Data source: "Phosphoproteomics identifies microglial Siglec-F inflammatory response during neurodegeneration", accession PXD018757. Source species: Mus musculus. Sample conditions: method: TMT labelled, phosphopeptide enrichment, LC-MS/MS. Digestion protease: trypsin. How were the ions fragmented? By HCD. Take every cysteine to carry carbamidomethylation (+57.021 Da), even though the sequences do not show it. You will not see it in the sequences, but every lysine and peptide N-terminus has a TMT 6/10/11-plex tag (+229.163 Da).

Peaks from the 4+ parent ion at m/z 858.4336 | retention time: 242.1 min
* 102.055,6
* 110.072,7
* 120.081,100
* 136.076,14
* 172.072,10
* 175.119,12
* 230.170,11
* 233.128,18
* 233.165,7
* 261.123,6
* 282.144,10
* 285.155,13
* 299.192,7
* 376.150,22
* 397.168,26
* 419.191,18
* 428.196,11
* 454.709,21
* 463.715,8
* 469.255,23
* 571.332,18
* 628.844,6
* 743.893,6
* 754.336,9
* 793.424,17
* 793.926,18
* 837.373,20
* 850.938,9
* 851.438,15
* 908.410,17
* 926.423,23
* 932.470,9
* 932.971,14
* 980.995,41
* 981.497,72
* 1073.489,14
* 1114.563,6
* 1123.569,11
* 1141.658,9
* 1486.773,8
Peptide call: S[+79.9663]PPYTAFLGNLPYDVTEDSIKDFFR
Confidence in the match: leaning
Close rivals: SPPY[+79.9663]TAFLGNLPYDVTEDSIKDFFR, doubtful
Same sequence; the site is what is uncertain.
Protein: Eukaryotic translation initiation factor 4B (Eif4b, Q8BGD9)
What each peak is for the leading candidate: [(102.055, "imm E"), (120.081, "imm F"), (136.076, "imm Y"), (172.072, "int. GN"), (175.119, "y1"), (230.170, "tag ion"), (233.128, "int. PY-CO"), (261.123, "int. PY"), (285.155, "int. LGN"), (376.150, "int. PYD"), (397.168, "b1"), (469.255, "y3"), (571.332, "y7²⁺"), (628.844, "y8²⁺"), (743.893, "y10²⁺"), (754.336, "b4"), (793.424, "y11²⁺"), (793.926, "y11²⁺+i"), (837.373, "b5-H2O"), (850.938, "y12²⁺"), (851.438, "y12²⁺+i"), (908.410, "b6-H2O"), (926.423, "b6"), (932.470, "y13²⁺"), (932.971, "y13²⁺+i"), (980.995, "y14²⁺"), (981.497, "y14²⁺+i"), (1073.489, "b7"), (1114.563, "y17-NH3²⁺"), (1141.658, "y7"), (1486.773, "y10")]